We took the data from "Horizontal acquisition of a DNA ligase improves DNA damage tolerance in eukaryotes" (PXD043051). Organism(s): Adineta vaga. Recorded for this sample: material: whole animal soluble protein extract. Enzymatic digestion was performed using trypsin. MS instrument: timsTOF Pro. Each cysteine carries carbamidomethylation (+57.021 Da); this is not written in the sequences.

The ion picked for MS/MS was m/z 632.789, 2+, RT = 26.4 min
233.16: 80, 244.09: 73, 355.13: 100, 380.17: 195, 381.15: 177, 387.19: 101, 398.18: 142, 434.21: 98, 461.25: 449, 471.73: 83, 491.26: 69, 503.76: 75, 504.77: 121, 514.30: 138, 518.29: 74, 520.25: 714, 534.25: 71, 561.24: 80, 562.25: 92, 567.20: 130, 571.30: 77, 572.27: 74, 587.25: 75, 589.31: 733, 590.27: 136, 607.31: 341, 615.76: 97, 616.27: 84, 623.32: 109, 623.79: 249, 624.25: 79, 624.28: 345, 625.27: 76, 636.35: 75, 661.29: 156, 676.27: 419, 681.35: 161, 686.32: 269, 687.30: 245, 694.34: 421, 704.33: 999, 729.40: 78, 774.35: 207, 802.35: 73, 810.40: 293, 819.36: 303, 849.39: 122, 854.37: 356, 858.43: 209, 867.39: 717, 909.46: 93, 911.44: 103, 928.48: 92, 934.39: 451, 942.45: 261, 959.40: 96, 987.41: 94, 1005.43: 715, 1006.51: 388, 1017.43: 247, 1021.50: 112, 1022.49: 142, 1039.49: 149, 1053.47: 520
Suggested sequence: QT[-18.0106]WYDQTANR 90%
Mods: dehydration on T2 | Theoretical neutral mass: 1263.5632 Da | Intensity explained: 43% | Cleavages seen: 5 of 9 | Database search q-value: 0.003 | Measured neutral mass: 1263.563 Da | Stretches of unproven order: Q1-T2, T7-R10
Labelled peaks: 461.25 -> y4, 589.31 -> y5, 704.33 -> y6, 867.39 -> y7, 434.21 -> y7 2+, 1053.47 -> y8, 398.18 -> b3, 561.24 -> b4, 676.27 -> b5, 571.30 -> y5-H2O, 572.27 -> y5-NH3, 686.32 -> y6-H2O, 687.30 -> y6-NH3, 849.39 -> y7-H2O, 380.17 -> b3-H2O, 381.15 -> b3-NH3, 959.40 -> b8-NH3, 623.79 -> prec-H2O 2+, 624.28 -> prec-NH3 2+, 244.09 -> int DQ